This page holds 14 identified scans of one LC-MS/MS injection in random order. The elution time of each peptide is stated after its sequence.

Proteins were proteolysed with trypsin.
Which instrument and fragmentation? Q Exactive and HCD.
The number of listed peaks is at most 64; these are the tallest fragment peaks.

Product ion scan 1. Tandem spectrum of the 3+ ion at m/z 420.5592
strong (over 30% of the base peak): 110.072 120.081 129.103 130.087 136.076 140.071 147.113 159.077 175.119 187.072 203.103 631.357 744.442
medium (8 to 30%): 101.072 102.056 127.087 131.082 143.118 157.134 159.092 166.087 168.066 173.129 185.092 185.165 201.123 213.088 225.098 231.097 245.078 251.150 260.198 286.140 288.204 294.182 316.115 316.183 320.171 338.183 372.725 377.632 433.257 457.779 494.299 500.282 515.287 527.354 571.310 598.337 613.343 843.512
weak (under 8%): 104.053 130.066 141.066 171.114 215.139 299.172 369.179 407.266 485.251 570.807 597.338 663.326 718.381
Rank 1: TEDAVIHSIFK, probability 0.99
Marked peaks: 102.06: E immonium, 110.07: H immonium, 120.08: F immonium, 129.10: y1-H2O, 130.09: y1-NH3, 143.12: internal AV-CO, 147.11: y1, 159.08: internal DA-CO, 171.11: internal AV, 173.13: internal SI-CO, 187.07: internal DA, 201.12: internal SI, 203.10: a2, 213.09: b2-H2O, 225.10: internal HS, 231.10: b2, 245.08: internal ED, 251.15: internal IH, 286.14: internal DAV, 294.18: y2, 316.12: internal EDA, 316.18: y5++, 320.17: internal IHS-H2O, 338.18: internal IHS, 372.73: y6++, 407.27: y3, 457.78: y8++, 485.25: internal HSIF, 494.30: y4, 515.29: y9++, 570.81: y10-H2O++, 613.34: y5-H2O, 631.36: y5, 744.44: y6, 843.51: y7
RT (min): 111.3

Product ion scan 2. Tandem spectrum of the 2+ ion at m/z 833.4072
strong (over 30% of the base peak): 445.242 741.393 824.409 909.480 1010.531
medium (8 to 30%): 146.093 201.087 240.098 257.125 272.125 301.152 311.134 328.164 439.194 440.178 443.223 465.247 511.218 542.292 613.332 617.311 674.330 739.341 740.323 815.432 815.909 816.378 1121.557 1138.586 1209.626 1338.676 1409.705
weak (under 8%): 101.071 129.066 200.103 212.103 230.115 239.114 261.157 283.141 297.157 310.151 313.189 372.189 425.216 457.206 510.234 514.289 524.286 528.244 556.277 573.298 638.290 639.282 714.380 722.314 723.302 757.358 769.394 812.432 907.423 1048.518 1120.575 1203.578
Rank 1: QQAEAQTPAPAQPSGGK, probability 0.90
Marked peaks: 101.07: a1, 200.10: internal QA, 201.09: internal AE, 212.10: internal QT-H2O, 230.12: internal QT, 239.11: b2-H2O, 240.10: b2-NH3, 257.13: b2, 261.16: y3, 272.13: internal AEA, 283.14: internal AQT-H2O, 297.16: internal PAQ, 301.15: internal AQT, 310.15: b3-H2O, 311.13: b3-NH3, 328.16: b3, 439.19: b4-H2O, 440.18: b4-NH3, 445.24: y5, 457.21: b4, 465.25: internal PAPAQ, 510.23: b5-H2O, 511.22: b5-NH3, 528.24: b5, 556.28: y6-NH3, 573.30: y6, 638.29: b6-H2O, 639.28: b6-NH3, 739.34: b7-H2O, 740.32: b7-NH3, 741.39: y8, 757.36: b7, 769.39: y16++, 812.43: y9, 824.41: precursor-H2O++, 907.42: b9-H2O, 909.48: y10, 1010.53: y11, 1120.58: y12-H2O, 1121.56: y12-NH3, 1138.59: y12, 1203.58: b12-H2O, 1209.63: y13, 1338.68: y14, 1409.71: y15
RT (min): 38.8

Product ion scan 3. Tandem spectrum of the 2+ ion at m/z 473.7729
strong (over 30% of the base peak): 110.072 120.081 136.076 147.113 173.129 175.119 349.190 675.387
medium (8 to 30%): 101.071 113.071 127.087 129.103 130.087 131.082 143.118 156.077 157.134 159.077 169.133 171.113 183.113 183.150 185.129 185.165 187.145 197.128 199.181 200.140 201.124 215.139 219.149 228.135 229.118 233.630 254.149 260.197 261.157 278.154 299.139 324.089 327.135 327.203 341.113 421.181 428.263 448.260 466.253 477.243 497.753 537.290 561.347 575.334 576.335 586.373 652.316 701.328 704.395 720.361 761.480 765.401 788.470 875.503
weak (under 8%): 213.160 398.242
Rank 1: ASLNLVAMK, probability 0.99
Marked peaks: 129.10: y1-H2O, 130.09: y1-NH3, 131.08: a2, 147.11: y1, 159.08: b2, 254.15: b3-H2O, 278.15: y2, 327.20: internal NLV, 349.19: y3, 398.24: internal NLVA, 448.26: y4, 561.35: y5, 675.39: y6, 788.47: y7, 875.50: y8
RT (min): 100.7

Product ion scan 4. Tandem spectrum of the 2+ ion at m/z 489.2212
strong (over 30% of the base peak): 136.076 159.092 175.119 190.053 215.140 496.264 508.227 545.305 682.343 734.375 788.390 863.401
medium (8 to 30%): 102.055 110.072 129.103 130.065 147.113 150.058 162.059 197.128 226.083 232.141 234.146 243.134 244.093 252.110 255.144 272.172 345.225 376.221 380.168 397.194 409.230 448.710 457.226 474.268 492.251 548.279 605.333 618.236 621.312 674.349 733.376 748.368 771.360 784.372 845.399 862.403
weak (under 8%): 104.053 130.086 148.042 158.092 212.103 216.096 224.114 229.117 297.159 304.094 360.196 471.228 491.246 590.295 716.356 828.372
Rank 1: (+42.01)-M(+15.99)NEAEGLR, probability 0.99
Marked peaks: 102.06: E immonium, 104.05: M immonium, 158.09: y1-NH3, 162.06: a1, 175.12: y1, 190.05: b1, 304.09: b2, 345.23: y3, 457.23: precursor-CH4SO++, 474.27: y4, 545.31: y5, 674.35: y6, 771.36: y7-NH3, 788.39: y7
RT (min): 51.0

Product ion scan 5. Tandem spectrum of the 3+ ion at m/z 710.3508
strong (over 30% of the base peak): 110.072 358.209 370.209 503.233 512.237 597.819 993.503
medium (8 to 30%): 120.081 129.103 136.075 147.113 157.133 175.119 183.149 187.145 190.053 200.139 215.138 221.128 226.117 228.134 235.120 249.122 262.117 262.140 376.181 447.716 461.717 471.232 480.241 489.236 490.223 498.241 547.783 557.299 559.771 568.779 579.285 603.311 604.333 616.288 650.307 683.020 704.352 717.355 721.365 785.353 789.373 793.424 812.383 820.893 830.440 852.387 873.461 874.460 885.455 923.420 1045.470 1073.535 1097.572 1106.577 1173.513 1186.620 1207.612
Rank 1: (+42.01)-M(+15.99)DIRPNHTIYINNINDK, probability 0.99
Marked peaks: 110.07: H immonium, 129.10: y1-H2O, 136.08: Y immonium, 147.11: y1, 190.05: b1, 262.14: y2, 376.18: y3, 461.72: b7++, 503.23: b8-H2O++, 512.24: b8++, 559.77: b9-H2O++, 568.78: b9++, 603.31: y5, 650.31: b10++, 704.35: precursor-H2O+++, 717.36: y6, 721.37: y12-NH3++, 785.35: b6, 812.38: b13-NH3++, 820.89: b13++, 830.44: y7, 993.50: y8, 1106.58: y9, 1207.61: y10
RT (min): 97.3

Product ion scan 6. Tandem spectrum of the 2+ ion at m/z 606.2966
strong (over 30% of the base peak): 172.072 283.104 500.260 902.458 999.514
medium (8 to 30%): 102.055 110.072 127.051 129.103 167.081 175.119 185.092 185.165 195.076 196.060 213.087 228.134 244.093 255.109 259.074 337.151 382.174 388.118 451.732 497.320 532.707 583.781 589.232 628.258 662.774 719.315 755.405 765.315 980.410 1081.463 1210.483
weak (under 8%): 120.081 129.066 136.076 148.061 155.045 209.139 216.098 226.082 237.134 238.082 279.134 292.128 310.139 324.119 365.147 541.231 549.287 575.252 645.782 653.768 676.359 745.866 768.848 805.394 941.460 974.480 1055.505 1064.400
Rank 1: DPPPEVTEATR, probability 0.98
Marked peaks: 102.06: E immonium, 175.12: y1, 185.09: a2, 195.08: b2-H2O, 213.09: b2, 292.13: b3-H2O, 310.14: b3, 451.73: y8++, 500.26: y9++, 676.36: y6, 805.39: y7, 902.46: y8, 999.51: y9
RT (min): 56.1

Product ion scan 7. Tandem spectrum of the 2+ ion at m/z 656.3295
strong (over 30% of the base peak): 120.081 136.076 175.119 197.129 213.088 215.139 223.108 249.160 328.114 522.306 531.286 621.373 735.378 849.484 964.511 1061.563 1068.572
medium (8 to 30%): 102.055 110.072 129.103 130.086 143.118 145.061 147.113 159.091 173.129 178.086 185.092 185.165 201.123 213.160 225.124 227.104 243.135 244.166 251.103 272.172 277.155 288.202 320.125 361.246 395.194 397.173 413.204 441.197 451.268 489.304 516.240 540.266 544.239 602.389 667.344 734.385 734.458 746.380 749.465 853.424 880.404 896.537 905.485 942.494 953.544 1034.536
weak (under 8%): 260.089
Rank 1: YSPDDIVAYLR, probability 0.99
Marked peaks: 136.08: Y immonium, 175.12: y1, 185.09: internal SP, 185.17: internal IV-CO, 213.09: internal PD, 213.16: internal IV, 223.11: a2, 249.16: internal YL-CO, 251.10: b2, 277.16: internal YL, 288.20: y2, 328.11: internal PDD, 441.20: internal PDDI, 451.27: y3, 522.31: y4, 531.29: y9++, 540.27: internal PDDIV, 621.37: y5, 734.46: y6, 849.48: y7, 964.51: y8, 1061.56: y9
RT (min): 154.0

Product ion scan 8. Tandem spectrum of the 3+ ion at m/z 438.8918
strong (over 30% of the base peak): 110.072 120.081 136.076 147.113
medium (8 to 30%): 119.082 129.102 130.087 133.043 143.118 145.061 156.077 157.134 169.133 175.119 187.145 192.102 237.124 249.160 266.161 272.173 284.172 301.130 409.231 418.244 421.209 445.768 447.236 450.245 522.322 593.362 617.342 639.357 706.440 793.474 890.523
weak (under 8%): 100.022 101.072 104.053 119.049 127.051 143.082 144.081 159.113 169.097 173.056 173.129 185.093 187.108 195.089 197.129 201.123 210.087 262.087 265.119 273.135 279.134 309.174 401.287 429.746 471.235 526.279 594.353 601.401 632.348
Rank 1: YTC(+57.02)PSLALHPR, probability 0.99
Marked peaks: 110.07: H immonium, 133.04: C(cam) immonium, 136.08: Y immonium, 175.12: y1, 237.12: a2, 265.12: b2, 272.17: y2, 409.23: y3, 445.77: y8++, 522.32: y4, 593.36: y5, 706.44: y6, 793.47: y7, 890.52: y8
RT (min): 78.6

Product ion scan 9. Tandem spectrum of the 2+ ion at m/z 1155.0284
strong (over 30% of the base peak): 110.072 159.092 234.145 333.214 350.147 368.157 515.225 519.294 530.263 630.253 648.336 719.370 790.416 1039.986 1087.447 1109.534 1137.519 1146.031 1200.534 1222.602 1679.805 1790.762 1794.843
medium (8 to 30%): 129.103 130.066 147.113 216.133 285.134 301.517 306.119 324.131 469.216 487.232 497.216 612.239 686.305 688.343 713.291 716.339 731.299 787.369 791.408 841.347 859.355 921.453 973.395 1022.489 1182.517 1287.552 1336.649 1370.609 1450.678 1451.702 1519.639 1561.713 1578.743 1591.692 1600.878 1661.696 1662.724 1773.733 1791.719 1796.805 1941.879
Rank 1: ETHFDTQNNISTMAAEWVSK, probability 0.99
Marked peaks: 110.07: H immonium, 129.10: y1-H2O, 147.11: y1, 159.09: W immonium, 216.13: y2-H2O, 234.15: y2, 285.13: internal HF, 333.21: y3, 350.15: b3-H2O, 368.16: b3, 487.23: a4, 497.22: b4-H2O, 515.23: b4, 519.29: y4, 612.24: b5-H2O, 630.25: b5, 648.34: y5, 686.31: b12-NH3++, 713.29: b6-H2O, 719.37: y6, 731.30: b6, 790.42: y7, 841.35: b7-H2O, 859.36: b7, 921.45: y8, 973.40: b8, 1022.49: y9, 1039.99: y18++, 1087.45: b9, 1109.53: y10, 1146.03: precursor-H2O++, 1182.52: b10-H2O, 1200.53: b10, 1222.60: y11, 1287.55: b11, 1336.65: y12, 1370.61: b12-H2O, 1450.68: y13, 1519.64: b13, 1561.71: y14-NH3, 1578.74: y14, 1661.70: b15, 1679.81: y15, 1773.73: b16-NH3, 1790.76: b16, 1794.84: y16, 1941.88: y17
RT (min): 146.0

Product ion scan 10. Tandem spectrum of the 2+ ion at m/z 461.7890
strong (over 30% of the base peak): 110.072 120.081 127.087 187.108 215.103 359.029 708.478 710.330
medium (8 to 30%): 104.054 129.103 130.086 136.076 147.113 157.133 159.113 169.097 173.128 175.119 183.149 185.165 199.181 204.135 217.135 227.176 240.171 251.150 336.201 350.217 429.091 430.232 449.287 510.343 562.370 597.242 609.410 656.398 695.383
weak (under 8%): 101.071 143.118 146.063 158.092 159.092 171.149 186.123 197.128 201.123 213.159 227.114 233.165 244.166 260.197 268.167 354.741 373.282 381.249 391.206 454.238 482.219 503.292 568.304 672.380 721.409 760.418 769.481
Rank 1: DVVVHLLK, probability 0.99
Marked peaks: 110.07: H immonium, 129.10: y1-H2O, 130.09: y1-NH3, 147.11: y1, 187.11: a2, 215.10: b2, 260.20: y2, 336.20: internal VVH, 350.22: internal VHL, 354.74: y6++, 373.28: y3, 449.29: internal VVHL, 510.34: y4, 609.41: y5, 708.48: y6
RT (min): 95.6

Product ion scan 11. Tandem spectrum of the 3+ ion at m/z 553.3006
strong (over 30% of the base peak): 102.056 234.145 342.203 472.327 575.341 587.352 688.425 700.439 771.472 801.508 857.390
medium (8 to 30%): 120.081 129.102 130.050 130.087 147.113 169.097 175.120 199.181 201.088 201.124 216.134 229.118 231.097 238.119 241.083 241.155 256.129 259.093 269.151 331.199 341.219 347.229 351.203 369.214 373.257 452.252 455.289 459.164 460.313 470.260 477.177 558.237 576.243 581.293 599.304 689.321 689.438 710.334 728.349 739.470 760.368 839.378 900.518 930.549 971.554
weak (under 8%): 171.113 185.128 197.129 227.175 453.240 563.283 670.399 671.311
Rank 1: PASITEEELLDLISK, probability 0.90
Marked peaks: 102.06: E immonium, 129.10: y1-H2O, 130.09: y1-NH3, 147.11: y1, 169.10: b2, 199.18: internal LL-CO, 201.12: internal SI, 216.13: y2-H2O, 227.18: internal LL, 229.12: internal LD, 231.10: internal TE, 234.15: y2, 238.12: b3-H2O, 241.08: internal EE-H2O, 256.13: b3, 259.09: internal EE, 341.22: a4, 342.20: internal LLD, 347.23: y3, 351.20: b4-H2O, 369.21: b4, 452.25: b5-H2O, 455.29: internal LLDL, 460.31: y4, 470.26: b5, 575.34: y5, 581.29: b6-H2O, 599.30: b6, 688.43: y6, 710.33: b7-H2O, 728.35: b7, 801.51: y7, 839.38: b8-H2O, 857.39: b8, 930.55: y8
Probably co-isolated: SC(+57.02)QTVLAEALDVVVR (3+), giving 175.12: y1, 373.26: y3, 472.33: y4, 477.18: b4, 576.24: b5, 587.35: y5, 700.44: y6, 760.37: b7, 771.47: y7, 900.52: y8, 971.55: y9
RT (min): 174.3

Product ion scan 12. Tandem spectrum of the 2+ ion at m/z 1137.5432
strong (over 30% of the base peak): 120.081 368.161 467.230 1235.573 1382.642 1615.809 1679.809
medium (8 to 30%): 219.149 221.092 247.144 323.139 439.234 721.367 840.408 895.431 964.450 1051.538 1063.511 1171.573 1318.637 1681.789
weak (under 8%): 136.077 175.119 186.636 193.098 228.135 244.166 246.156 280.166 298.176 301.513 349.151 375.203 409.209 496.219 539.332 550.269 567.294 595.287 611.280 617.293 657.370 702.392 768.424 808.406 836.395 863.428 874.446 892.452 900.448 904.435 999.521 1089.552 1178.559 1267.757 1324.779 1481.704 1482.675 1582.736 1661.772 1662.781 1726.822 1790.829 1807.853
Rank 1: GYFVQPTVFGDVQDNM(+15.99)TIAR, probability 0.99
Marked peaks: 120.08: F immonium, 136.08: Y immonium, 175.12: y1, 193.10: a2, 219.15: internal FV-CO, 221.09: b2, 228.14: internal VQ, 246.16: y2, 247.14: internal FV, 280.17: internal PTV-H2O, 298.18: internal PTV, 368.16: b3, 375.20: internal FVQ, 439.23: a4, 467.23: b4, 567.29: a5, 595.29: b5, 617.29: internal PTVFGD, 657.37: y6-CH4SO, 721.37: y6, 808.41: y15-CH4SO++, 836.40: y7, 840.41: y15++, 874.45: b8-H2O, 892.45: b8, 895.43: y16-H2O++, 904.44: y16++, 964.45: y8, 999.52: y9-CH4SO, 1063.51: y9, 1171.57: y11-CH4SO, 1178.56: y10, 1235.57: y11, 1318.64: y12-CH4SO, 1382.64: y12, 1481.70: y13, 1582.74: y14, 1615.81: y15-CH4SO, 1662.78: y15-NH3, 1679.81: y15, 1790.83: y16-NH3, 1807.85: y16
RT (min): 153.0

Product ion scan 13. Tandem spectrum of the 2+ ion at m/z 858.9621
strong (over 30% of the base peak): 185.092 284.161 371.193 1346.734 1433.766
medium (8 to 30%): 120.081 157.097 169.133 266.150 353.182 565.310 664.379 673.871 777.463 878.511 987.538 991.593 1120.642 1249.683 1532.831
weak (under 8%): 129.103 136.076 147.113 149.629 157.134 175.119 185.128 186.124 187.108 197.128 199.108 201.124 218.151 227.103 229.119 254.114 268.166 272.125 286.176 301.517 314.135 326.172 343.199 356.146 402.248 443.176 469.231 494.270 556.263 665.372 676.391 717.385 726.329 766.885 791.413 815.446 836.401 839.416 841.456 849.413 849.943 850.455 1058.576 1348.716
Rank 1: SPVSPEELTLVYNLR, probability 0.99
Marked peaks: 136.08: Y immonium, 157.10: a2, 169.13: internal PV-CO, 175.12: y1, 185.09: b2, 187.11: internal VS, 197.13: internal PV, 199.11: internal PE-CO, 227.10: internal PE, 266.15: b3-H2O, 284.16: b3, 314.14: internal SPE, 343.20: a4, 353.18: b4-H2O, 356.15: internal PEE, 371.19: b4, 402.25: y3, 443.18: internal SPEE, 469.23: internal PEEL, 565.31: y4, 664.38: y5, 673.87: y11++, 717.39: y12++, 726.33: b7, 777.46: y6, 815.45: y14++, 839.42: b8, 850.46: precursor-NH3++, 878.51: y7, 991.59: y8, 1120.64: y9, 1249.68: y10, 1346.73: y11, 1433.77: y12, 1532.83: y13
RT (min): 167.8

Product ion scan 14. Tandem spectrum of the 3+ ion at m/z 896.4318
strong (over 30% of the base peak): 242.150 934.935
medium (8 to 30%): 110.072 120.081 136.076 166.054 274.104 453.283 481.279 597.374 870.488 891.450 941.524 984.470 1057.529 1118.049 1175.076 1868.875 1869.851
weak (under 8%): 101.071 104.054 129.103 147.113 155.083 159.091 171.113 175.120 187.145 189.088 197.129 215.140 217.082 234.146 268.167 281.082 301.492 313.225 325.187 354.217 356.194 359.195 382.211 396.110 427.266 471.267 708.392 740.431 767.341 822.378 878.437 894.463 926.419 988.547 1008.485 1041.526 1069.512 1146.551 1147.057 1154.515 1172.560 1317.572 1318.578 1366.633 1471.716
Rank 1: SEGITWHDIDYTDNVAC(+57.02)IHLISK, probability 0.99
Marked peaks: 110.07: H immonium, 129.10: y1-H2O, 136.08: Y immonium, 147.11: y1, 159.09: W immonium, 189.09: a2, 217.08: b2, 234.15: y2, 274.10: b3, 471.27: y8++, 597.37: y5, 870.49: y7, 941.52: y8, 1154.52: b10, 1317.57: b11
RT (min): 157.3